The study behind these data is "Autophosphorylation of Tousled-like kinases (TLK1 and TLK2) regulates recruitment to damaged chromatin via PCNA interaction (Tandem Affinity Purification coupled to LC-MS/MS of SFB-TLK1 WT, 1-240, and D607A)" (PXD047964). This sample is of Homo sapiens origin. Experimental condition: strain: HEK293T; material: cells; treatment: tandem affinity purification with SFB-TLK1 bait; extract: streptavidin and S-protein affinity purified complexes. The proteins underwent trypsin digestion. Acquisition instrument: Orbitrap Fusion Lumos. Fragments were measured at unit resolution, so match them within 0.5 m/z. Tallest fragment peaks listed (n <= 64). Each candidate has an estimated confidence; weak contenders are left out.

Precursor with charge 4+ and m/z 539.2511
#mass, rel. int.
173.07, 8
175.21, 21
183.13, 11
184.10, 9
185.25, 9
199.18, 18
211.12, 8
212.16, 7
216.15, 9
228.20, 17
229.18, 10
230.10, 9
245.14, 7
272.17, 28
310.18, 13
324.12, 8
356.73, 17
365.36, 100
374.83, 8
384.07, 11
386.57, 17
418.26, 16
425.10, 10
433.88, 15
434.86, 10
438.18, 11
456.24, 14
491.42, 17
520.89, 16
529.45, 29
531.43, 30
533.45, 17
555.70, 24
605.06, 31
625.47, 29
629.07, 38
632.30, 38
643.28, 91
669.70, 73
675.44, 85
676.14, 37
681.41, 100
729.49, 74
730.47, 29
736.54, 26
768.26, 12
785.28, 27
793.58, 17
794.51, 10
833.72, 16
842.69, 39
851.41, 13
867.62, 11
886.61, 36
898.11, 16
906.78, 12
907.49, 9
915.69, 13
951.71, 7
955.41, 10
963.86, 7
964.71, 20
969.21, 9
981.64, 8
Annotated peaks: -
Candidate: unknown
Precursor neutral mass: 2152.975 Da